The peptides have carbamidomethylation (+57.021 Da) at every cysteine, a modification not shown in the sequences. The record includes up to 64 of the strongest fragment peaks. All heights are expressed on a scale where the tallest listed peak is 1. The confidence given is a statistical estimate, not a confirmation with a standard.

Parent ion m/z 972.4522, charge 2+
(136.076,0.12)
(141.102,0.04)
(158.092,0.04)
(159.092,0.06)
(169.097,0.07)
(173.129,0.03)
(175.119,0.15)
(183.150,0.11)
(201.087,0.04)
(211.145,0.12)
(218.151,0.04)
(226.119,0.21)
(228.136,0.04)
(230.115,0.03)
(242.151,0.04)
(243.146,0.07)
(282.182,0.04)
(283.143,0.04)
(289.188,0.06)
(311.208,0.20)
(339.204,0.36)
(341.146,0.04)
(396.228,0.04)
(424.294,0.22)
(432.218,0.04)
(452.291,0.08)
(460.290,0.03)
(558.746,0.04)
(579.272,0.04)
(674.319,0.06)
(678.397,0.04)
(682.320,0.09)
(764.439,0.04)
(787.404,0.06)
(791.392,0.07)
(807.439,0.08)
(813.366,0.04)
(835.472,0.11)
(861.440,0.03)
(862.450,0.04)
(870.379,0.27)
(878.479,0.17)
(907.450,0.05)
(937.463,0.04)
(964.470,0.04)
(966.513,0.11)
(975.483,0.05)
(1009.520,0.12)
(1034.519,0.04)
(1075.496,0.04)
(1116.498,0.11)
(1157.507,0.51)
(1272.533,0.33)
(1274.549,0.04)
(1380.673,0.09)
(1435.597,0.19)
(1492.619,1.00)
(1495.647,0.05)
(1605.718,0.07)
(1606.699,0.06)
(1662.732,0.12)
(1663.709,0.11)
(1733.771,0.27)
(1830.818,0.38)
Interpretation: LPAGIGYDWTGMSYQER
Match probability: 99%
Modified residues: none | Matched intensity: 71% | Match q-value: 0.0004 | Stretches of unproven order: W9-T10, G11-M12, S13-Y14, Q15-E16
Fragment annotation: 175.119: y1; 432.218: y3; 682.320: y5; 870.379: y7; 1157.507: y9; 1272.533: y10; 1435.597: y11; 1492.619: y12; 1605.718: y13; 1662.732: y14; 1733.771: y15; 1830.818: y16; 211.145: b2; 282.182: b3; 339.204: b4; 452.291: b5; 787.404: b8; 158.092: y1-NH3; 183.150: a2; 311.208: a4; 424.294: a5; 141.102: PA-CO internal; 169.097: PA internal; 226.119: PAG internal; 228.136: GIG internal; 242.151: AGI internal; 396.228: PAGIG internal; 136.076: imm(Y); 159.092: imm(W)

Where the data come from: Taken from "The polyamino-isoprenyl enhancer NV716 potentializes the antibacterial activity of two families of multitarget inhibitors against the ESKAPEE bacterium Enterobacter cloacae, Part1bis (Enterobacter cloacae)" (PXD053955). The sample analysed here came from Enterobacter cloacae. Sample details: strain: ATCC 23355; material: cell lysate; extract: streptavidin enrichment of click-labelled proteins. Protein cleavage by trypsin. Instrument | Q Exactive Plus. Where isotope peaks gave a fragment's charge, it was converted to its singly charged m/z.